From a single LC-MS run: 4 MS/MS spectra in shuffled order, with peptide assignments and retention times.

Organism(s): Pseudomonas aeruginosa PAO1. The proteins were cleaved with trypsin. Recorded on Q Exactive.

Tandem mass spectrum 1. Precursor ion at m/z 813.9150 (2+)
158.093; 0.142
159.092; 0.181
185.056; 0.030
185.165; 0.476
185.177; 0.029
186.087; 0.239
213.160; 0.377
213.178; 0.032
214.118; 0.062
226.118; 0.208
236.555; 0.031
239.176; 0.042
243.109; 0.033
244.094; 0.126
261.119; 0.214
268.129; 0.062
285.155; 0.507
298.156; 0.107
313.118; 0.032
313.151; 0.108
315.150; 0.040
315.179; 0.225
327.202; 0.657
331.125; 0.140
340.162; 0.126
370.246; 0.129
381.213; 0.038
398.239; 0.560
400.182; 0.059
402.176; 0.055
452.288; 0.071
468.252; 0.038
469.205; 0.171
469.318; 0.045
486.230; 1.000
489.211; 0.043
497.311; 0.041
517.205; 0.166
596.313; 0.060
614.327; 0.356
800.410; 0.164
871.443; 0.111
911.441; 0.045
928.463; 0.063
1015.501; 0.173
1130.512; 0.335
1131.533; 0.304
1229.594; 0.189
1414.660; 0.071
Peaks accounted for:
y2 +NQ	261.119
y4 +PQ	486.230
y5 +K	614.327
y6 +W	800.410
y7 +A	871.443
y8 +G	928.463
y9 +S	1015.501
y10 +D	1130.512
y11 +V	1229.594
y13 +NA	1414.660
b2 +LV	213.160
b3 +N	327.202
b4 +A	398.239
b5 +V	497.311
y2-18	243.109
y2-17	244.094
y4-17	469.205
y8-17	911.441
b4-17	381.213
a2	185.165
a4	370.246
int(NA-28)	158.093
int(NA)	186.087
int(VN)	214.118
int(PQ)	226.118
int(VNA)	285.155
int(WK)	315.179
int(DSGA)	331.125
int(PQN)	340.162
int(NAVD)	400.182
int(SGAW)	402.176
W immonium	159.092
Plausible peptides: {"LVNAVDSGAWKPQNQ": "high"}
Eluted at 90.1 min

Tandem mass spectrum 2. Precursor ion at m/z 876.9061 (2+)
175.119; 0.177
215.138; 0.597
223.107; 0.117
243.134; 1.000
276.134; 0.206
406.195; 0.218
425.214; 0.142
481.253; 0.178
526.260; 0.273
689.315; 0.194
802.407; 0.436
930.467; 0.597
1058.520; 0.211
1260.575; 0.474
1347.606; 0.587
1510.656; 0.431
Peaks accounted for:
y1 +R	175.119
y3 +SY	425.214
y4 +T	526.260
y5 +Y	689.315
y6 +L	802.407
y8 +GA	930.467
y9 +Q	1058.520
y11 +SD	1260.575
y12 +S	1347.606
y13 +Y	1510.656
b2 +IE	243.134
b3 +Y	406.195
a2	215.138
Plausible peptides: {"IEYSSDQGALYTSYR": "high"}
Eluted at 99.7 min

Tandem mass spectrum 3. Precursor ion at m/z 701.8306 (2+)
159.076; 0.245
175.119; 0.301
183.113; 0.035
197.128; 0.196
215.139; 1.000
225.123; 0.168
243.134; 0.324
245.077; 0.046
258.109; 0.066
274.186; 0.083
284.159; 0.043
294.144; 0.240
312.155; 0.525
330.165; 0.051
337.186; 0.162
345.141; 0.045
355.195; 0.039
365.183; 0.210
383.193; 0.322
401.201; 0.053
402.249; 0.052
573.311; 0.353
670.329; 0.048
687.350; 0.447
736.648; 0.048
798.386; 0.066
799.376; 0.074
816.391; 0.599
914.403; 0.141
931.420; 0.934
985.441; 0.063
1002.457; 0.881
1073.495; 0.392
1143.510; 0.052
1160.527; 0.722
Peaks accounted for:
y1 +R	175.119
y2 +V	274.186
y3 +Q	402.249
y5 +GN	573.311
y6 +N	687.350
y7 +E	816.391
y8 +D	931.420
y9 +A	1002.457
y10 +A	1073.495
y11 +S	1160.527
b2 +EL	243.134
b3 +S	330.165
b4 +A	401.201
y6-17	670.329
y7-18	798.386
y7-17	799.376
y8-17	914.403
y9-17	985.441
y11-17	1143.510
b2-18	225.123
b3-18	312.155
b4-18	383.193
a2	215.139
int(SA)	159.076
int(DE)	245.077
int(AAD)	258.109
int(SAAD)	345.141
Plausible peptides: {"ELSAADENGNQVR": "high"}
Eluted at 38.2 min

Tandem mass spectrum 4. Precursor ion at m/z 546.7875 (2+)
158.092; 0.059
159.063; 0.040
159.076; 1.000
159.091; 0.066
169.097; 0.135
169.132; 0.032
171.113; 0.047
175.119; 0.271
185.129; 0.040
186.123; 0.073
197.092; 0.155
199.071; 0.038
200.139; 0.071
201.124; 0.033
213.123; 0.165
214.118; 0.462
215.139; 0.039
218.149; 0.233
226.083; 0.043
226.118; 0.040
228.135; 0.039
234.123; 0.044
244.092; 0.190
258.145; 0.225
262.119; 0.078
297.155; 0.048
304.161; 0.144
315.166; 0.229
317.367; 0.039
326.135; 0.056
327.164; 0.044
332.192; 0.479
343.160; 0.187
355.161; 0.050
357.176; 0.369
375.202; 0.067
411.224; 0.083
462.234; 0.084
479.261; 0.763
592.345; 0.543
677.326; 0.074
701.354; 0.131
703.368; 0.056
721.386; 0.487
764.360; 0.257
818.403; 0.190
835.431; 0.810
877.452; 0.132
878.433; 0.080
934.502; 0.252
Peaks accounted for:
y2 +AK	218.149
y3 +N	332.192
y4 +F	479.261
y5 +L	592.345
y6 +E	721.386
y7 +N	835.431
y8 +V	934.502
b2 +SA	159.076
b3 +V	258.145
y2-18	200.139
y2-17	201.124
y3-17	315.166
y4-17	462.234
y7-17	818.403
b4-17	355.161
int(AV)	171.113
int(VN-28)	186.123
int(VN)	214.118
int(NE-18)	226.083
int(FN-28)	234.123
int(NE)	244.092
int(FN)	262.119
int(VNE)	343.160
int(NEL)	357.176
int(LFN)	375.202
Plausible peptides: {"SAVNELFNAK": "high"}
Eluted at 103.6 min